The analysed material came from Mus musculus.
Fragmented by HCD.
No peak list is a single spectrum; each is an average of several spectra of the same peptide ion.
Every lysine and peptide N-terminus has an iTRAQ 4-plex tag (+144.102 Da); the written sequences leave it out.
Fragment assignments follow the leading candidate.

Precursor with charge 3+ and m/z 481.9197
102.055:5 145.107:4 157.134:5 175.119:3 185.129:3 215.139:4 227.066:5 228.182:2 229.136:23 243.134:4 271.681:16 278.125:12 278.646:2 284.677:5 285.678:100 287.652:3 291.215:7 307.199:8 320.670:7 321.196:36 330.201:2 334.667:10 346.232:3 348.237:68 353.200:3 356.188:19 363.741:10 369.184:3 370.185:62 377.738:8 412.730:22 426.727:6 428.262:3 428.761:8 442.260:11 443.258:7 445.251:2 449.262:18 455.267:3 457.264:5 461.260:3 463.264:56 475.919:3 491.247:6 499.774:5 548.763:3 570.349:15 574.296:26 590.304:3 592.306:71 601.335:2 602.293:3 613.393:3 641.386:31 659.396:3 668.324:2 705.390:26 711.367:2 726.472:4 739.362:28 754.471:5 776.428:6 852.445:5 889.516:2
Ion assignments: imm E 102.055, intact tag 145.107, internal LA-CO 157.134, internal LA 185.129, internal IE-CO 215.139, b3-H3PO4(2+) 229.136, internal IE 243.134, b3(2+) 278.125, b4-H3PO4(2+) 285.678, y4-H2O(2+) 287.652, y1 291.215, b5-H3PO4(2+) 321.196, b4(2+) 334.667, y2 348.237, y5(2+) 353.200, b5(2+) 370.185, b6-H3PO4(2+) 377.738, b6(2+) 426.727, b7-H3PO4(2+) 442.260, y3-H2O 445.251, precursor-H3PO4(3+) 449.262, b3-H3PO4 457.264, y3 463.264, precursor-H2O(3+) 475.919, b7(2+) 491.247, b8-H3PO4(2+) 499.774, b8(2+) 548.763, b4-H3PO4 570.349, y4-H2O 574.296, y4 592.306, b5-H3PO4 641.386, b4 668.324, y5 705.390, a5 711.367, b5 739.362, b6-H3PO4 754.471, y6 776.428, b6 852.445, y7 889.516
What it could be:
#1 RSS[Phospho]LAIEDGK [fair]
#2 RS[Phospho]SLAIEDGK [speculative]
Positional isomers that this scan does not fully resolve.
Species: Mus musculus